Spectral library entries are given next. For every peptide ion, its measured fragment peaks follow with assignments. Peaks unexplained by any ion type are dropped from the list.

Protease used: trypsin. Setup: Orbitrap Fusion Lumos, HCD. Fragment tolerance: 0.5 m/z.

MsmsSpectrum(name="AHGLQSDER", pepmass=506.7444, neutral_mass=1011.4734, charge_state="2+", peaks=[(175.1, 6, "y1"), (181.1, 11, "a2"), (192.1, 12, "b2-NH3"), (209.1, 44, "b2"), (266.2, 12, "b3"), (304.2, 43, "y2"), (351.3, 4, "a4"), (379.3, 5, "b4"), (419.1, 9, "y3"), (471.5, 44, "y8^2+"), (634.3, 13, "y5"), (635.3, 4, "y5 isotope"), (709.4, 12, "b7"), (710.3, 4, "b7 isotope"), (747.5, 9, "y6"), (748.4, 5, "y6 isotope"), (804.5, 100, "y7"), (805.4, 46, "y7 isotope")])
Assignment confidence: very high